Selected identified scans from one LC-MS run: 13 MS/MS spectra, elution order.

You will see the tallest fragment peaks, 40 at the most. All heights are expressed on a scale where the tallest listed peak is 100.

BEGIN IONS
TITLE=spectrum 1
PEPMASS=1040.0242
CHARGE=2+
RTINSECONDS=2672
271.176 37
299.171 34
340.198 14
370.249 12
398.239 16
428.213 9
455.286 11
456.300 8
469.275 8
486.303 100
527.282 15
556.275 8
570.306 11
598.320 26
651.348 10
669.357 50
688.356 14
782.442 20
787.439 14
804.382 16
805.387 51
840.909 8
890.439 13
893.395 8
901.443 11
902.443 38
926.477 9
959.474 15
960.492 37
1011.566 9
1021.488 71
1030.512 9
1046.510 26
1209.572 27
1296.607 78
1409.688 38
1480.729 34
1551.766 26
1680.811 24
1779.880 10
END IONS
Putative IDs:
1. AGGIVEAAISYSGDVSDPNKK as its M+1 isotope, very strong, 99%
Theoretical neutral mass: 2077.0328 Da
Bonds covered: 12 of 20
Protein: Pyruvate carboxylase (PSYICH_LOCUS11609, A0A9P0CYZ9)
Ion assignments: 486.303: y4; 1296.607: y12; 669.357: b8; 1409.688: y13; 271.176: a4; 299.171: b4; 1480.729: y14; 1209.572: y11; 598.320: b7; 1046.510: y10; 1551.766: y15; 1680.811: y16; 782.442: b9; 398.239: b5; 527.282: b6; 959.474: y9; 787.439: y7; 340.198: internal PNK; 688.356: y6; 890.439: y17++; 651.348: b8-H2O; 1779.880: y17; 1030.512: prec-H2O++; 469.275: y4-NH3; 840.909: y16++

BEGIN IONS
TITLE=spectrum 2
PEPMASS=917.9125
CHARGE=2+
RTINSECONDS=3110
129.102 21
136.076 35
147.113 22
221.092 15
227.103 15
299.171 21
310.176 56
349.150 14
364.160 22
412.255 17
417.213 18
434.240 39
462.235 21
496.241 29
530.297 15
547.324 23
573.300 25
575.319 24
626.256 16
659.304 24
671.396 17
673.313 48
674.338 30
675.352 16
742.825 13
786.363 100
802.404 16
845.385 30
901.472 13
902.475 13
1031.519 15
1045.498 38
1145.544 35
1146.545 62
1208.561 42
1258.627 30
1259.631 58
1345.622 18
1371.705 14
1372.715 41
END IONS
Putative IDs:
1. FDPEHYSIWYGEYK as its M+1 isotope, very strong, 99%
Theoretical neutral mass: 1832.8046 Da
Bonds covered: 9 of 13
Protein: Elongation factor 1-gamma (PSYICH_LOCUS10838, A0A9P0D676)
Ion assignments: 786.363: y12++; 310.176: y2; 673.313: y10++; 1208.561: y9; 1045.498: y8; 136.076: imm Y; 845.385: y6; 496.241: y4; 659.304: y5; 364.160: internal PEH; 147.113: y1; 129.102: y1-H2O; 1345.622: y10; 626.256: b5; 227.103: internal PE; 221.092: internal YG

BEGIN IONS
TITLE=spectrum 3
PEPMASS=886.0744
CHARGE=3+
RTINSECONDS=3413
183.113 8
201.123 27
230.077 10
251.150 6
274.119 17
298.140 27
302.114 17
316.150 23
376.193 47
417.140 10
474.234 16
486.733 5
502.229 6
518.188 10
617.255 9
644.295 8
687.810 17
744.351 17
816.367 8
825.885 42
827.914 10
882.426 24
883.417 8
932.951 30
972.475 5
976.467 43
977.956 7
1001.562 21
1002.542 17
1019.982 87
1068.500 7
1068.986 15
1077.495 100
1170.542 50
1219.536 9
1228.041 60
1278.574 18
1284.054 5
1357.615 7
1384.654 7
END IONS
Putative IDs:
1. VTDWDSSTIYLSWERPNNDGGSR as its M+1 isotope, very strong, 99%
Theoretical neutral mass: 2654.1997 Da
Bonds covered: 14 of 22
Protein: non-specific serine/threonine protein kinase (PSYICH_LOCUS4557, A0A9P0CR31)
Ion assignments: 1077.495: y19++; 1019.982: y18++; 1228.041: y21++; 1170.542: y20++; 376.193: y4; 976.467: y17++; 825.885: y14++; 932.951: y16++; 298.140: b3-H2O; 201.123: b2; 882.426: y15++; 316.150: b3; 1278.574: y22++; 274.119: internal SW; 687.810: y12++; 744.351: y13++; 302.114: internal DW; 474.234: a4; 1068.986: y19-NH3++; 518.188: internal TDWD; 417.140: internal DWD; 230.077: internal ND; 617.255: b5; 1219.536: y21-NH3++; 183.113: b2-H2O; 644.295: y11++; 502.229: b4; 486.733: y9++

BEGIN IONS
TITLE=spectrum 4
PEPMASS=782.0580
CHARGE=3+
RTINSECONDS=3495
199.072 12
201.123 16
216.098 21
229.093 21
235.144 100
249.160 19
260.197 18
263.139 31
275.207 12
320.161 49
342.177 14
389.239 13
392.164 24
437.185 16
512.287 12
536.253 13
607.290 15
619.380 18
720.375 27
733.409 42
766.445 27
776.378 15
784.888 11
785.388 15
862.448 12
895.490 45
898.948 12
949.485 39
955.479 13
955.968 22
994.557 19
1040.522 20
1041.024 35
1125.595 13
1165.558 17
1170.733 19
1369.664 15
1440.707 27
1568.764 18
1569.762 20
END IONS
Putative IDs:
1. IYC[+57.0215]VLALSQESESEGSTVEIK as its M+2 isotope, strong, 90%
Theoretical neutral mass: 2341.1359 Da
Bonds covered: 9 of 20
Protein: Salivary secreted peptide (PSYICH_LOCUS6172, A0A9P0GA05)
Ion assignments: 733.409: y7; 949.485: y9; 720.375: b6; 249.160: a2; 260.197: y2; 1165.558: y11; 437.185: b3; 536.253: b4; 389.239: y3; 862.448: y8

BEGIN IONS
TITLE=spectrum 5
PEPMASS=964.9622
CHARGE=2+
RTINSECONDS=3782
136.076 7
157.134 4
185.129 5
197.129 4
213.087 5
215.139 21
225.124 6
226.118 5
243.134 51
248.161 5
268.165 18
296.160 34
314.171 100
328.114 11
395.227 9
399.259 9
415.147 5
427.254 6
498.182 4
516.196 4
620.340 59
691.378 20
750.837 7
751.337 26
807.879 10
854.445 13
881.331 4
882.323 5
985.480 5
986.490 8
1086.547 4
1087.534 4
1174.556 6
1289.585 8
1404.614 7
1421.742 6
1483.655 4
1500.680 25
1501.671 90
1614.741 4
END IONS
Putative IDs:
1. ELALPDDSTMYAPQFTK as its M+2 isotope, very strong, 99%
Theoretical neutral mass: 1925.9081 Da
Bonds covered: 9 of 16
Protein: non-specific serine/threonine protein kinase (PSYICH_LOCUS4557, A0A9P0CR31)
Ion assignments: 314.171: b3; 1501.671: y13 isotope; 620.340: y5; 243.134: b2; 296.160: b3-H2O; 751.337: y13++ isotope; 1500.680: y13; 215.139: a2; 691.378: y6; 854.445: y7; 328.114: internal PDD; 399.259: a4; 395.227: y3; 986.490: y8 isotope; 750.837: y13++; 136.076: imm Y; 427.254: b4; 225.124: b2-H2O; 985.480: y8; 226.118: internal PQ; 248.161: y2; 213.087: internal PD; 415.147: internal PDDS; 185.129: internal LA; 157.134: internal LA-CO; 516.196: internal PDDST

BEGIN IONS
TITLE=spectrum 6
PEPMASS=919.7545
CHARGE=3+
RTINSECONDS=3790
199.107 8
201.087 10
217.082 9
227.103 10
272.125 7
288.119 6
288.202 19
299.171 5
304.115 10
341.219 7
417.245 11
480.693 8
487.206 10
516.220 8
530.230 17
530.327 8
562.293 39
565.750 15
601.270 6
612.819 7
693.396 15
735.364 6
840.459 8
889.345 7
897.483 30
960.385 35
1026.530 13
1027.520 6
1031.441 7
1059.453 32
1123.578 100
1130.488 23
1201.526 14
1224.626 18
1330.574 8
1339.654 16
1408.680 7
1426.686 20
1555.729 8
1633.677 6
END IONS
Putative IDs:
1. YWHADSEAVAAESDTPEGFYLELR as its M+1 isotope, very strong, 99%
Theoretical neutral mass: 2755.2402 Da
Bonds covered: 17 of 23
Protein: Fascin-like domain-containing protein (PSYICH_LOCUS8460, A0A9P0CY89)
Ion assignments: 1123.578: y9; 562.293: y9++; 960.385: b8; 1059.453: b9; 897.483: y7; 1130.488: b10; 1426.686: y12; 288.202: y2; 1224.626: y10; 530.230: b9++; 1339.654: y11; 565.750: b10++; 693.396: y5; 1201.526: b11; 1026.530: y8; 417.245: y3; 304.115: internal SDT; 487.206: b3; 227.103: internal PE; 201.087: internal EA; 217.082: internal SE; 1330.574: b12; 530.327: y4; 840.459: y6; 480.693: b8++; 199.107: internal TP; 1555.729: y13; 889.345: b7; 272.125: internal AAE; 612.819: y10++; 1408.680: y12-H2O; 601.270: b11++; 288.119: internal SEA; 1633.677: b15

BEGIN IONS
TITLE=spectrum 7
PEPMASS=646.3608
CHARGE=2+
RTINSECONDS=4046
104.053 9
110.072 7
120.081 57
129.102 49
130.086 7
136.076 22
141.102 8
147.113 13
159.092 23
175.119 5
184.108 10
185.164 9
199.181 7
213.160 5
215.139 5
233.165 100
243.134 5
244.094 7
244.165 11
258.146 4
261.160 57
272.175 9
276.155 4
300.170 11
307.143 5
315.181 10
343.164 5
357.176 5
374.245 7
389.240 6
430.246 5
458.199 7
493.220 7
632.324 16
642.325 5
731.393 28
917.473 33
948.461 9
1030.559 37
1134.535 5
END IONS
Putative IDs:
1. FILWVNELEK as its M+1 isotope, very strong, 99%
Theoretical neutral mass: 1289.7020 Da
Bonds covered: 7 of 9
Protein: KASH domain-containing protein (PSYICH_LOCUS12718, A0A9P0D983)
Ion assignments: 233.165: a2; 261.160: b2; 120.081: imm F; 129.102: y1-H2O; 1030.559: y8; 917.473: y7; 731.393: y6; 159.092: imm W; 632.324: y5; 147.113: y1; 300.170: internal LW; 272.175: internal LW-CO; 130.086: y1-NH3; 244.094: internal NE; 374.245: b3; 389.240: y3; 215.139: internal EL-CO; 357.176: internal NEL; 343.164: internal VNE; 243.134: internal EL; 258.146: y2-H2O; 276.155: y2

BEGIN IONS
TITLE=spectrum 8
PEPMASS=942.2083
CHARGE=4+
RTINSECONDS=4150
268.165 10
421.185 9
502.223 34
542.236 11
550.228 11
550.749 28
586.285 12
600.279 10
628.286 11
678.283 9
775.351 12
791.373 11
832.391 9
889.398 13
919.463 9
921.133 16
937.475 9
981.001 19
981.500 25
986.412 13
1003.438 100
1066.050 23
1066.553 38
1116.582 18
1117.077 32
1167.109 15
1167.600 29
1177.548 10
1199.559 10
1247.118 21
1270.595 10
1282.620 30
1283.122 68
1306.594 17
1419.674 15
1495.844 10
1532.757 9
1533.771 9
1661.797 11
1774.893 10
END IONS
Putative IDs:
1. AGHFNTFGGNPVAC[+57.0215]TTGLSVLEIIEEEKLQENC[+57.0215]K as its M+3 isotope, very strong, 99%
Theoretical neutral mass: 3761.8029 Da
Bonds covered: 23 of 33
Protein: Alanine--glyoxylate aminotransferase 2, mitochondrial (PSYICH_LOCUS6162, A0A9P0CSQ7)
Ion assignments: 1003.438: b10; 1283.122: y22++ isotope; 1066.553: y18++ isotope; 502.223: b10++; 1117.077: y19++ isotope; 1282.620: y22++; 1167.600: y20++ isotope; 550.749: b11++; 981.500: y16++ isotope; 1066.050: y18++; 1247.118: y21++; 981.001: y16++; 1116.582: y19++; 1306.594: y10; 1167.109: y20++; 1419.674: y11; 889.398: b9; 986.412: b10-NH3; 775.351: b7; 791.373: y6; 628.286: b6; 542.236: b11-NH3++; 1661.797: y13; 550.228: y4; 268.165: internal PVA; 600.279: b12++; 1199.559: b12; 1270.595: b13; 1177.548: y9; 1774.893: y14; 421.185: y3; 678.283: y5; 1533.771: y12 isotope; 919.463: y7; 1532.757: y12; 937.475: y15++

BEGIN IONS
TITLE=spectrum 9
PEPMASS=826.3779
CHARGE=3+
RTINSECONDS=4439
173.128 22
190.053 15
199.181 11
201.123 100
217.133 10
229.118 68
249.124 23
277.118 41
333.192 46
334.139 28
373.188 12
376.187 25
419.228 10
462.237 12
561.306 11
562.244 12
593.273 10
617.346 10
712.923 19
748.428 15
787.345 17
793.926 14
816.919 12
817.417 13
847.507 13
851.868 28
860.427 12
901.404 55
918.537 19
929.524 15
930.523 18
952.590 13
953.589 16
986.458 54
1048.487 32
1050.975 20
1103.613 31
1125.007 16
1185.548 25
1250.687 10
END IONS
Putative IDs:
1. DLFEGIVEC[+57.0215]DIHGMNGQVEWK as its M+1 isotope, very strong, 99%
Theoretical neutral mass: 2475.1199 Da
Bonds covered: 12 of 20
Protein: Fatty acid synthase (PSYICH_LOCUS3221, A0A9P0G9W7)
Ion assignments: 201.123: a2; 229.118: b2; 901.404: y15++; 986.458: y17++; 333.192: y2; 277.118: internal FE; 1048.487: y9; 851.868: y14++; 334.139: internal FEG; 376.187: b3; 1185.548: y10; 249.124: internal FE-CO; 1050.975: y18++; 787.345: y13++; 462.237: y3; 860.427: y7; 561.306: y4; 593.273: y10++

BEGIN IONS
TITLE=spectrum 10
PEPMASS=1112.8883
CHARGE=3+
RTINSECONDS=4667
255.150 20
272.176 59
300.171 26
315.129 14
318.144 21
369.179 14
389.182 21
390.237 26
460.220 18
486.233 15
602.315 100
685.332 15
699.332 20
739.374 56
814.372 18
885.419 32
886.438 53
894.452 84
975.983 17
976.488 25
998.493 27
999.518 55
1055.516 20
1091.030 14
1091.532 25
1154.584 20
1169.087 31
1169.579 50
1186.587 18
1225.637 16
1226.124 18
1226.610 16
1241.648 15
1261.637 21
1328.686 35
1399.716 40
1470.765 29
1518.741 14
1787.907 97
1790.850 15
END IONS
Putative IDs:
1. WLGEQAEALGVETYPGYAASEILFHPDGSVK as its M+2 isotope, very strong, 98%
Theoretical neutral mass: 3333.6194 Da
Bonds covered: 19 of 30
Protein: Electron transfer flavoprotein-ubiquinone oxidoreductase (PSYICH_LOCUS3853, A0A9P0CIP4)
Ion assignments: 602.315: y6; 1787.907: y17; 894.452: y17++; 272.176: a2; 739.374: y7; 999.518: y9; 886.438: y8; 1169.579: y22++ isotope; 1399.716: y13; 1328.686: y12; 885.419: b8; 1169.087: y22++; 1470.765: y14; 998.493: b9; 300.171: b2; 390.237: y4; 976.488: y18++ isotope; 1091.532: y20++ isotope; 389.182: internal PGYA; 318.144: internal YPG; 1154.584: b11; 1055.516: b10; 460.220: internal PGYAA; 814.372: b7; 975.983: y18++; 1241.648: y11; 486.233: b4; 685.332: b6; 315.129: internal GEQ; 1091.030: y20++

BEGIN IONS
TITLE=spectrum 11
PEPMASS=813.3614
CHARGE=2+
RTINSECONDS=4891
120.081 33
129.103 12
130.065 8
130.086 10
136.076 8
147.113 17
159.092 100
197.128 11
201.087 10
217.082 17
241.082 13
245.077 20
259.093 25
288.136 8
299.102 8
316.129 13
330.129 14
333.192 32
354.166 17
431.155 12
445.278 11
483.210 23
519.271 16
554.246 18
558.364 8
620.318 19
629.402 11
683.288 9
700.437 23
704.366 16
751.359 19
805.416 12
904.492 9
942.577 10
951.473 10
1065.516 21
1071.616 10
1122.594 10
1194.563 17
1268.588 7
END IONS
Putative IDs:
1. DEWENSIMTWWK as its M+1 isotope, very strong, 99%
Theoretical neutral mass: 1623.7028 Da
Bonds covered: 9 of 11
Protein: Moesin/ezrin/radixin homolog 1 (PSYICH_LOCUS7310, A0A9P0GAJ8)
Ion assignments: 159.092: imm W; 333.192: y2; 1065.516: y8; 245.077: b2; 620.318: y4; 751.359: y5; 217.082: a2; 1194.563: y9; 147.113: y1; 519.271: y3; 316.129: internal EW; 129.103: y1-H2O; 431.155: b3; 951.473: y7; 130.086: y1-NH3; 288.136: internal TW

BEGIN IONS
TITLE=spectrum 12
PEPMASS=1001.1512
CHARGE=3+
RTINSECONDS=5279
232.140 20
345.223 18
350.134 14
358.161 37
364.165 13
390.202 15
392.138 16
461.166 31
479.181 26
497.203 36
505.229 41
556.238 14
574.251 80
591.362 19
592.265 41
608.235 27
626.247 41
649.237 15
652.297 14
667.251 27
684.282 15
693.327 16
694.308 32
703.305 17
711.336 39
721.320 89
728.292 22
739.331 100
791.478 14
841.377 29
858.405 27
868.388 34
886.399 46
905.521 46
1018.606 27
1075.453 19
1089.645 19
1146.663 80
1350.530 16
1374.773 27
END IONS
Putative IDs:
1. NC[+57.0215]GSFTPEEAQEYIDIGAINSLFVLGR as its M+1 isotope, strong, 90%
Theoretical neutral mass: 2999.4335 Da
Bonds covered: 11 of 26
Protein: ATP-citrate synthase (PSYICH_LOCUS3022, A0A9P0CK62)
Ion assignments: 1146.663: y11; 905.521: y8; 1018.606: y9; 1374.773: y13; 667.251: b6; 232.140: y2; 1089.645: y10; 591.362: y5; 345.223: y3; 1350.530: b12; 649.237: b6-H2O; 684.282: internal PEEAQE; 791.478: y7

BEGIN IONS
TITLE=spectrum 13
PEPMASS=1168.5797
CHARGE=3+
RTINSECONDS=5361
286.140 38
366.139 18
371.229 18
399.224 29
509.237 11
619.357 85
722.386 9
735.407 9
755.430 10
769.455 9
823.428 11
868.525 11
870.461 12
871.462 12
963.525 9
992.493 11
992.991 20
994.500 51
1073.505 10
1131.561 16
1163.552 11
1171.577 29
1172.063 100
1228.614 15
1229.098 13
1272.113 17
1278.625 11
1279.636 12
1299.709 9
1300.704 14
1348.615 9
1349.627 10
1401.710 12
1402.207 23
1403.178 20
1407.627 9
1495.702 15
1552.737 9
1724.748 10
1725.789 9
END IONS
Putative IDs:
1. GLDILGENFSLPTC[+57.0215]PSFFN[+0.9840]IFHPYDPIAYR as its M+2 isotope, strong, 85%
2. something else, very weak, 15%
Theoretical neutral mass: 3500.6751 Da
Bonds covered: 10 of 29
Protein: Uncharacterized protein (PSYICH_LOCUS4432, A0A9P0GA08)
Ion assignments: 1172.063: y19++; 619.357: y5; 994.500: y8; 286.140: b3; 399.224: b4; 992.991: y16++; 371.229: a4; 1272.113: y21++; 1131.561: y9; 1495.702: y25++; 1279.636: y10 isotope; 1163.552: y19-NH3++; 1278.625: y10

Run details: Taxonomy: Psylliodes chrysocephalus. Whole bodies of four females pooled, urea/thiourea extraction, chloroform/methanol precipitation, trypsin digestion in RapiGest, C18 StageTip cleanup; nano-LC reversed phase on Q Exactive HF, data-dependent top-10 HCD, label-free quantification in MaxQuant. Sample conditions: material: whole body, adult females (pool of 4). The peptides result from digestion with trypsin. Dissociation method: HCD.